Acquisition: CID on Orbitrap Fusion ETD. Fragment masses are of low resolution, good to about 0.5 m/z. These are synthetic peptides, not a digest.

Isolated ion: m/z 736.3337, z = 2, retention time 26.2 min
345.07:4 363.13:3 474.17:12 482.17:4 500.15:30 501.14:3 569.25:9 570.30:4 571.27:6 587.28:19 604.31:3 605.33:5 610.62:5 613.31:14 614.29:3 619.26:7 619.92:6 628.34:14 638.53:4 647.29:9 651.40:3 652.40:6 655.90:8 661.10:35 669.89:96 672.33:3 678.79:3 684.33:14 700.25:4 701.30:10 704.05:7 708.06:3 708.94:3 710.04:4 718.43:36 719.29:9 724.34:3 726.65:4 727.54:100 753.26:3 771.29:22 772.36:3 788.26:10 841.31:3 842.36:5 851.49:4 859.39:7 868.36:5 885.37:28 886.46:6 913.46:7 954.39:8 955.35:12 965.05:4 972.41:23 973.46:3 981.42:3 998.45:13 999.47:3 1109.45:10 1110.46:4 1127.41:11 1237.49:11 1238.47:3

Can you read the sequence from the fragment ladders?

The 2+ precursor ion, m/z 736.3337, has neutral mass 1470.653 Da.

The y ions, taken from the C-terminus, build up from water plus a proton (19.018):
y(n) 363.13: +344.11 = residues left unassigned
y(n) 500.15: +137.02 = H
y(n) 613.31: +113.16 = L/I
y(n) 684.33: +71.02 = A
y(n) 771.29: +86.96 = S
y(n) 885.37: +114.08 = N
y(n) 998.45: +113.08 = L/I
y(n) 1127.41: +128.96 = E
Interval from the last y ion to the full peptide (MH+): 344.25 = residues left unassigned

b-ion ladder, read starting at the N-terminus, from a single proton (1.007):
b(n) 474.17: +473.16 = residues left unassigned
b(n) 587.28: +113.11 = L/I
b(n) 701.30: +114.02 = N
b(n) 788.26: +86.96 = S
b(n) 859.39: +71.13 = A
b(n) 972.41: +113.02 = L/I
b(n) 1109.45: +137.04 = H
b(n) 1237.49: +128.04 = K/Q
Remainder from the last b ion to MH+ minus water: 216.16 = a mass that would fit D + T, or E + S

The steps fix (344.25 Da)ELNSALH(K/Q)(216.16 Da), where a mass stands for residues that they leave open. Mass does not tell L from I, so L stands for either.

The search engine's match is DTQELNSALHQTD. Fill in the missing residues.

DTQ accounts for the 344.25 gap (calc. 344.133).
TD accounts for the 216.16 gap (calc. 216.075).
The peptide's calculated mass is 1470.659 Da.

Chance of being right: 90%
Fragment matches: 363.13 -> y3; 474.17 -> b4; 482.17 -> y4-H2O; 500.15 -> y4; 501.14 -> y4 13C; 569.25 -> b5-H2O; 587.28 -> b5; 613.31 -> y5; 614.29 -> y5 13C; 628.34 -> y11²⁺; 669.89 -> b12²⁺ or y12-H2O²⁺; 678.79 -> y12²⁺; 684.33 -> y6; 701.30 -> b6; 727.54 -> precursor-H2O²⁺; 753.26 -> y7-H2O; 771.29 -> y7; 772.36 -> y7 13C; 788.26 -> b7; 841.31 -> b8-H2O; 842.36 -> b8-NH3; 859.39 -> b8; 868.36 -> y8-NH3; 885.37 -> y8; 886.46 -> y8 13C; 954.39 -> b9-H2O; 955.35 -> b9-NH3; 972.41 -> b9; 973.46 -> b9 13C; 981.42 -> y9-NH3; 998.45 -> y9; 999.47 -> y9 13C; 1109.45 -> b10; 1127.41 -> y10; 1237.49 -> b11